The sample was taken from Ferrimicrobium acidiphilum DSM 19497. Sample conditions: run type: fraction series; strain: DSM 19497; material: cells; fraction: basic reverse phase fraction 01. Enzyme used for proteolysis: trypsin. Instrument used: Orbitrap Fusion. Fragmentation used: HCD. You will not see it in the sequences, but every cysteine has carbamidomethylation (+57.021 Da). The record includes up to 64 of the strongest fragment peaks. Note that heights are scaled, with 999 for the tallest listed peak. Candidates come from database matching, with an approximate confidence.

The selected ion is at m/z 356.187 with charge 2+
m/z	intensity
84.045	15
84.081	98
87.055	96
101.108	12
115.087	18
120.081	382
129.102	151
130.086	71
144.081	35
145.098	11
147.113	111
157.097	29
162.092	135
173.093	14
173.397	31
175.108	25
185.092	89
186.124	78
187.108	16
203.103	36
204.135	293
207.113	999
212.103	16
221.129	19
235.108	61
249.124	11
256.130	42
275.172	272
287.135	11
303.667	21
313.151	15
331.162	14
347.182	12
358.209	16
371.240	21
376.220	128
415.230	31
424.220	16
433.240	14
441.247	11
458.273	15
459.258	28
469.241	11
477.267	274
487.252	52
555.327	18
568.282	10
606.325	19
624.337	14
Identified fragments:
147.113 → y1 +K
204.135 → y2 +G
275.172 → y3 +A
376.220 → y4 +T
477.267 → y5 +T
624.337 → y6 +F
235.108 → b2 +SF
129.102 → y1-H2O
130.086 → y1-NH3
186.124 → y2-H2O
187.108 → y2-NH3
358.209 → y4-H2O
459.258 → y5-H2O
606.325 → y6-H2O
303.667 → y6-H2O²⁺
207.113 → a2
347.182 → prec-H2O²⁺
145.098 → int(TA-CO)
173.093 → int(TA)
175.108 → int(TT-CO)
185.092 → int(TT-H2O)
203.103 → int(TT)
221.129 → int(FT-CO)
249.124 → int(FT)
331.162 → int(TTAG)
84.081 → immonium K-NH3
101.108 → immonium K
120.081 → immonium F
Proposed peptide: SFTTAGK (very strong)
Elemental formula: C31H50N8O11
Calculated monoisotopic mass: 710.3599 Da
Matched intensity: 84%
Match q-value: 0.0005
Observed mass: 710.359 Da